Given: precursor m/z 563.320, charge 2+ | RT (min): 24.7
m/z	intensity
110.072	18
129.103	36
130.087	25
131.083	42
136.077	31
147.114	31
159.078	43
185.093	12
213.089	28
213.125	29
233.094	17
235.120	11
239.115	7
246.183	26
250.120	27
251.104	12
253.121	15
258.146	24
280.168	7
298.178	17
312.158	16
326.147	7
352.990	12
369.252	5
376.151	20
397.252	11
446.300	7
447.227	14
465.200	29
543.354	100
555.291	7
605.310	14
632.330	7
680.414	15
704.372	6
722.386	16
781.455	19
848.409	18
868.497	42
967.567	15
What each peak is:
543.354: y5
159.078: b2
868.497: y8
131.083: a2
129.103: y1-H2O
147.114: y1
246.183: y2
130.087: y1-NH3
258.146: b3
781.455: y7
110.072: imm. H
298.178: int(PSI)
680.414: y6
967.567: y9
185.093: int(PS)
235.120: int(HP)
326.147: int(STH)
446.300: y4
239.115: int(TH)
280.168: int(PSI-H2O)
Ranking:
1) SAVSTHPSIVK | 0.99
Formula: C49H84N14O16 | Bond coverage: 8 of 10 | Source protein: MMS19 nucleotide excision repair protein homolog (MMS19, Q96T76) | Position in protein: 560-570 | Species: Homo sapiens | Observed mass: 1124.625 Da

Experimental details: The biological material was derived from Homo sapiens. Peptide fragmentation: HCD.